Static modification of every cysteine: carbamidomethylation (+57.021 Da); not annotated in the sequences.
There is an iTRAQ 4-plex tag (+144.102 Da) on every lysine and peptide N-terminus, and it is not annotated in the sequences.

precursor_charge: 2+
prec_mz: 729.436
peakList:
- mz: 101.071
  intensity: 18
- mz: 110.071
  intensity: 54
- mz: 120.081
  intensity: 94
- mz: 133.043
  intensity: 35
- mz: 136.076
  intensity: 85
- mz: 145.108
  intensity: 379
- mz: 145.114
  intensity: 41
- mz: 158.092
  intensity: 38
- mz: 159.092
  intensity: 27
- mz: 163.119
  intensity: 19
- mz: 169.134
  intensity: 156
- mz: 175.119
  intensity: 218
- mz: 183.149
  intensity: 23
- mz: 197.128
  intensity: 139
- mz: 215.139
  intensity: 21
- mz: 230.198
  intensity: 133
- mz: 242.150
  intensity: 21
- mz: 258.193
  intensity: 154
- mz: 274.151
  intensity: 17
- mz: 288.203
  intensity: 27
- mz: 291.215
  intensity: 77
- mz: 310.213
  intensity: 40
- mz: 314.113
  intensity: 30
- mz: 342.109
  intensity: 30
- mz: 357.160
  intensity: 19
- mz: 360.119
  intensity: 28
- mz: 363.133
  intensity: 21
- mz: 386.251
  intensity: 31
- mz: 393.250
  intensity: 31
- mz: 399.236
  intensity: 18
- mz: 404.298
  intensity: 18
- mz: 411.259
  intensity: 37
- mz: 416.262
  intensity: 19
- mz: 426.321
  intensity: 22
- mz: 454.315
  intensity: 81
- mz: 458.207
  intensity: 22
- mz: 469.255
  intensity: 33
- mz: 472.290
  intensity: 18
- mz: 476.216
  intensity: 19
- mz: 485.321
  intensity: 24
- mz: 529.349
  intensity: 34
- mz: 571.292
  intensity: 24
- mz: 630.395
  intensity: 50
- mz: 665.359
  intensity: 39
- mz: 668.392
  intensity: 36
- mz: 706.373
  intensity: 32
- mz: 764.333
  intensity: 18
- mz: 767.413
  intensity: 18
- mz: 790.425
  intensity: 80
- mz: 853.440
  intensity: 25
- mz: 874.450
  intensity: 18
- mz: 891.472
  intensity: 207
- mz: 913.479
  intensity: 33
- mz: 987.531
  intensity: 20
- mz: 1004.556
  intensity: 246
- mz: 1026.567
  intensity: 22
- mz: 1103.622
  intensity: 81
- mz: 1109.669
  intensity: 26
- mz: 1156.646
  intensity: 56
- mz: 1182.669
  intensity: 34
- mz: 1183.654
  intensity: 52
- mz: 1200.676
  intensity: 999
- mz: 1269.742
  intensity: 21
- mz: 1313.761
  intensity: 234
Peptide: LPVLTCTLQLR [confident, 99%]
Elemental formula: C62[13C]3H116N17[15N]O17S | Theoretical neutral mass: 1456.8558 Da | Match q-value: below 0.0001 | Protein: Pyridoxal-dependent decarboxylase domain-containing protein 1 (Pdxdc1, Q99K01) | Order not fixed by the main ion series: none
Interpreted peaks: 175.12 = y1 +R, 288.20 = y2 +L, 416.26 = y3 +Q, 529.35 = y4 +L, 630.40 = y5 +T, 790.43 = y6 +C, 891.47 = y7 +T, 1004.56 = y8 +L, 1103.62 = y9 +V, 1200.68 = y10 +P, 258.19 = b1 +L, 454.32 = b3 +PV, 158.09 = y1-NH3, 399.24 = y3-NH3, 874.45 = y7-NH3, 987.53 = y8-NH3, 1182.67 = y10-H2O, 1183.65 = y10-NH3, 230.20 = a1, 426.32 = a3, 169.13 = internal PV-CO, 197.13 = internal PV, 215.14 = internal LT, 242.15 = internal LQ, 310.21 = internal PVL, 363.13 = internal TCT, 411.26 = internal PVLT, 476.22 = internal LTCT, 571.29 = internal PVLTC, 101.07 = immonium Q, 133.04 = immonium C(cam), 145.11 = cleaved tag

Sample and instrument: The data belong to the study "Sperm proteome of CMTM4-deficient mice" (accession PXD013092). The sample derives from Mus musculus. The sample: material: sperm; itraq mix: Cmtm4 knockout and wild type. The sample was digested using trypsin. The data come from Q Exactive.